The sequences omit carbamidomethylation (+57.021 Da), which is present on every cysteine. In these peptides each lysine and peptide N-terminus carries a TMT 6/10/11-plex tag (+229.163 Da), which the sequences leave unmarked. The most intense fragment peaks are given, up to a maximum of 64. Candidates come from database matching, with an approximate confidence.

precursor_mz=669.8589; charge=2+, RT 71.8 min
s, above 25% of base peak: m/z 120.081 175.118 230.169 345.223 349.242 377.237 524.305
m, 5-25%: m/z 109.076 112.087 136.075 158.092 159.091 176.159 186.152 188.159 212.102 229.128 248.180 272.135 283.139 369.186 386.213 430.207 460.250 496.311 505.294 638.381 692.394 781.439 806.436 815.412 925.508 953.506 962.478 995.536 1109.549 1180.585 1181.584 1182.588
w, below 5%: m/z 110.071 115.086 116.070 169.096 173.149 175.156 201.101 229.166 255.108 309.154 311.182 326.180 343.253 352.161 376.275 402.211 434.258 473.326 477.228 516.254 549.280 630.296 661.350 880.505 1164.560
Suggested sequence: FFPANFPNR
Assignment confidence: secure
Modified residues: only the fixed ones
Theoretical neutral mass: 1337.7083 Da
Cleavages seen: 6 of 8
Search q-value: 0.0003
Precursor neutral mass: 1337.703 Da
Fragment annotation: 112.087 is immonium R-NH3, 120.081 is immonium F, 158.092 is y1-NH3, 169.096 is int. PA, 175.118 is y1, 212.102 is int. PN, 230.169 is intact tag, 272.135 is y2-NH3, 283.139 is int. PAN, 349.242 is a1, 369.186 is y3-NH3, 377.237 is b1, 386.213 is y3, 430.207 is int. FPAN, 496.311 is a2, 516.254 is y4-NH3, 524.305 is b2, 630.296 is y5-NH3, 661.350 is p-NH3++, 692.394 is b4, 806.436 is b5, 815.412 is y7, 925.508 is a6, 953.506 is b6, 962.478 is y8

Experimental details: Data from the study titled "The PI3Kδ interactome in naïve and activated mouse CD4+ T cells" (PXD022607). Sample origin: Mus musculus. Proteins were digested with trypsin. Recorded with HCD fragmentation (instrument: Q Exactive Plus).